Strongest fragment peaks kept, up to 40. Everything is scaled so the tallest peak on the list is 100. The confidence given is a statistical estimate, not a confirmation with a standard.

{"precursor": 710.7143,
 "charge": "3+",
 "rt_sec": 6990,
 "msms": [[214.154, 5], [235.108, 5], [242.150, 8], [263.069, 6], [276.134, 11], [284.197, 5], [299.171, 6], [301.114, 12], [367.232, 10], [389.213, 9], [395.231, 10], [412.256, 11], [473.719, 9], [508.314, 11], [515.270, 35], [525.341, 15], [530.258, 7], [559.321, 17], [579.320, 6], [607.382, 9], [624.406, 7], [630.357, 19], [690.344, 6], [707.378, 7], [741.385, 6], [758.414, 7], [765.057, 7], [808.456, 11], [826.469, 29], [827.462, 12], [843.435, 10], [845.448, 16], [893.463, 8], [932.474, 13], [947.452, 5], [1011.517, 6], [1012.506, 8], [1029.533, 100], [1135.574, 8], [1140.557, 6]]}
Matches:
  QLGIIVSDFQPSSQAGLNQK, 0.99
Molecular formula: C93H152N26O31; Theoretical neutral mass: 2129.1117 Da; Error: +4.4 ppm; Bond coverage: 13 of 19; Species: Homo sapiens
Fragment matches:
1029.533,y10
515.270,y10 2+
826.469,b8
630.357,y6
559.321,y5
845.448,y8
525.341,b5
932.474,y9
412.256,b4
508.314,b5-NH3
808.456,b8-H2O
276.134,internal FQ
395.231,b4-NH3
389.213,y3
607.382,b6-NH3
1012.506,y10-NH3
242.150,b2
624.406,b6
758.414,y7
1140.557,y11-NH3
741.385,y7-NH3
1011.517,y10-H2O
299.171,b3
284.197,internal LGI
214.154,a2

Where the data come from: Taxon: Homo sapiens. The sample: strain: HEK293T; material: cells. Proteolytic enzyme: trypsin. Which fragmentation method? HCD.